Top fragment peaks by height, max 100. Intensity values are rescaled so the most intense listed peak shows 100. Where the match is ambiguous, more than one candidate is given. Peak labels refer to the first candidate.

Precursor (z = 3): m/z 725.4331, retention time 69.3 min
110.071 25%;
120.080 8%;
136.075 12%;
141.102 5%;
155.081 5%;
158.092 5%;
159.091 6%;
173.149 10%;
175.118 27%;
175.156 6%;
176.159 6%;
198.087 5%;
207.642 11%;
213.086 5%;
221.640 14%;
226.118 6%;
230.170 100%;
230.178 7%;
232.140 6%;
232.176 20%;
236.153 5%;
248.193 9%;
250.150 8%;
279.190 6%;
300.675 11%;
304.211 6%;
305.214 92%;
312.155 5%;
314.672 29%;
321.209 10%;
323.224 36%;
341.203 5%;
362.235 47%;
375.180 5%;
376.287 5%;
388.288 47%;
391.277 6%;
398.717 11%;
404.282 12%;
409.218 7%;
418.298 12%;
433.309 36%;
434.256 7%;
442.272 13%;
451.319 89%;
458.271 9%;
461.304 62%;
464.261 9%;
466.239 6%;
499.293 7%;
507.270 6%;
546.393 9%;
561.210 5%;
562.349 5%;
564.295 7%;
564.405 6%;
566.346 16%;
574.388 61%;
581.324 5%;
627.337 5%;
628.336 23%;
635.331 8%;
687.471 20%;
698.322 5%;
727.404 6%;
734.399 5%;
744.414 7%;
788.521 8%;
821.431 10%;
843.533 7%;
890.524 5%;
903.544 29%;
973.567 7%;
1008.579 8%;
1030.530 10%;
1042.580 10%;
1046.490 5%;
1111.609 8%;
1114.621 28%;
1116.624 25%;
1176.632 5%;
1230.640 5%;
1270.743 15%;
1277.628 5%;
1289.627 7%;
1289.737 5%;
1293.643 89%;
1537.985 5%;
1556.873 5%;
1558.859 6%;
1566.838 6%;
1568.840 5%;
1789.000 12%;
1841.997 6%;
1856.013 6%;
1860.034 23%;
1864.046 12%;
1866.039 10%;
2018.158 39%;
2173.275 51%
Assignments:
m/z 451.319: y1
m/z 566.346: y2
m/z 744.414: y8^2+
m/z 362.235: b1
m/z 461.304: b2
m/z 574.388: b3
m/z 687.471: b4
m/z 788.521: b5
m/z 903.544: b6
m/z 1176.632: b9
m/z 433.309: a2
m/z 546.393: a3
m/z 305.214: intact tag
Ranking:
1) [+304.2071]-GVLLTDGSEK[+304.2071]DK[+304.2071]: 0.99
Explained intensity: 30%
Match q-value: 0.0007
Protein's organism: Mus musculus
Neutral mass: 2173.277 Da
Stretches of unproven order: G7-E9

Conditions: Sample: Mus musculus. The sample: material: chondrocytes; extract: total protein (unenriched); fraction: 09. Enzyme used for proteolysis: trypsin. Source instrument: Orbitrap Fusion Lumos.